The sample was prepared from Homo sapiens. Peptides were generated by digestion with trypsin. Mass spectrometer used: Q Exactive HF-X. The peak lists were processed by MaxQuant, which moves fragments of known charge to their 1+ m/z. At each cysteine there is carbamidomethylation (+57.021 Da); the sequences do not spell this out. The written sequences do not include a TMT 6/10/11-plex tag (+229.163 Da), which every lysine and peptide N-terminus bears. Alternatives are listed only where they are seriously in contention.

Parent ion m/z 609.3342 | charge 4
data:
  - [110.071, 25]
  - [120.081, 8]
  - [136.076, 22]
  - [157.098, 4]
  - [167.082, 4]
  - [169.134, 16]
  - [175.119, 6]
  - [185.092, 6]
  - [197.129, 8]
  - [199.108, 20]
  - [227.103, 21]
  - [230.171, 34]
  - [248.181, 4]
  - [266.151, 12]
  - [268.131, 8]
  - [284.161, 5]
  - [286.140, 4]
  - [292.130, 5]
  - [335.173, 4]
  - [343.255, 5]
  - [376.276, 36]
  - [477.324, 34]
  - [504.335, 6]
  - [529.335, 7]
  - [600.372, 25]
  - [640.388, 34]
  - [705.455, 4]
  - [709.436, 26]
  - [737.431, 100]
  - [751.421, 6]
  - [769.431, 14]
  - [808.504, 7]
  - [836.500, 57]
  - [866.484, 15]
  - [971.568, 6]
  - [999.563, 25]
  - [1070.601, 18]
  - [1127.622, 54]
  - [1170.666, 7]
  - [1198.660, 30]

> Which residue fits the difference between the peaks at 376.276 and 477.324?
The residue matching the gap of 101.048 is threonine (T), residue mass 101.048.

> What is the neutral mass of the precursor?
2433.308 Da [(m/z − 1.00728) × 4].

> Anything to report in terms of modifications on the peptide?
None to report.

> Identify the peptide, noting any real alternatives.
1) LWAHVYAGAPVSSPEYTK 0.99

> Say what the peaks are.
110.071 is immonium H | 136.076 is immonium Y | 157.098 is internal-SP-CO | 167.082 is internal-SP-H2O | 169.134 is internal-PV-CO | 185.092 is internal-SP | 197.129 is internal-PV | 199.108 is internal-PE-CO | 227.103 is internal-PE | 230.171 is whole tag | 266.151 is internal-PVS-H2O | 284.161 is internal-PVS | 292.130 is internal-YAG | 343.255 is b1 | 376.276 is y1 | 477.324 is y2 | 529.335 is b2 | 600.372 is b3 | 640.388 is y3 | 709.436 is a4 | 737.431 is b4 | 751.421 is y4-H2O | 769.431 is y4 | 808.504 is a5 | 836.500 is b5 | 866.484 is y5 | 971.568 is a6 | 999.563 is b6 | 1070.601 is b7 | 1127.622 is b8 | 1170.666 is a9 | 1198.660 is b9

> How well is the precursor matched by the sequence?
Error in ppm: -0.9 (calculated m/z 609.3347).

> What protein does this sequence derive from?
Ubiquitin-conjugating enzyme E2 K (UBE2K, P61086), residues 147 to 164.

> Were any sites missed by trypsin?
None present.